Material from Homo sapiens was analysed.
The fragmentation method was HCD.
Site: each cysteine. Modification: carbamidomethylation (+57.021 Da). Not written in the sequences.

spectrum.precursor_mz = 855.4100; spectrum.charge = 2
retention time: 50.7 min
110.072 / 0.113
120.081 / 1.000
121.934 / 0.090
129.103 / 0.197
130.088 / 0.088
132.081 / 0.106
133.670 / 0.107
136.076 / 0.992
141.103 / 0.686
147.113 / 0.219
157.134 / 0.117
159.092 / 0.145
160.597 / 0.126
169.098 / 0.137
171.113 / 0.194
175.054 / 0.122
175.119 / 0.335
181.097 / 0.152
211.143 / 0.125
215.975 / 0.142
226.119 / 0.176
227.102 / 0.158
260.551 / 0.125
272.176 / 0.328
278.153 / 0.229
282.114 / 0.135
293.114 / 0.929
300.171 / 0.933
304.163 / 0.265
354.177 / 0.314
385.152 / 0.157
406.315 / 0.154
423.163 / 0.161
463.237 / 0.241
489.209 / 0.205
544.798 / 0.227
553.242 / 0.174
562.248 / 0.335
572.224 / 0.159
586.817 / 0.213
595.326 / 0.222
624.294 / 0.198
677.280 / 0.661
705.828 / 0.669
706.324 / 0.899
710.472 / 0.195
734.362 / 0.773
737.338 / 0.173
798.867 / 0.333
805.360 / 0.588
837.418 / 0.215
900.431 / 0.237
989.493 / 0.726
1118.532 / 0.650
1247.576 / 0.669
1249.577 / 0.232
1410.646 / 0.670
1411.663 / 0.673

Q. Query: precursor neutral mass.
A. 1708.805 Da, found by subtracting 1.00728 from the m/z and multiplying the difference by 2.

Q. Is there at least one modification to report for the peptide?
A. No, none.

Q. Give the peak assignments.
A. 175.119 -> y1 +R | 304.163 -> y2 +E | 562.248 -> y4 +EE | 677.280 -> y5 +D | 805.360 -> y6 +K | 989.493 -> y8 +AL | 1118.532 -> y9 +E | 1247.576 -> y10 +E | 624.294 -> y10^2 | 1410.646 -> y11 +Y | 705.828 -> y11^2 | 798.867 -> y12^2 +W | 300.171 -> b2 +LW | 463.237 -> b3 +Y | 900.431 -> y7-H2O | 272.176 -> a2 | 293.114 -> int YE | 136.076 -> Y immonium | 159.092 -> W immonium | 706.324 -> y11^2+i

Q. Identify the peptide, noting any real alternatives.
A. LWYEEALKDEEER, 99%

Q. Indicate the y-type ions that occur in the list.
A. y1, y2, y4, y5, y6, y8, y9, y10, y11 and y12.

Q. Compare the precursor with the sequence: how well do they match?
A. We calculate m/z 855.4045, so the error is +6.4 ppm.

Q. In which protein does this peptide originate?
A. Melanoma-associated antigen 10 (MAGEA10, P43363), residues 328 to 340.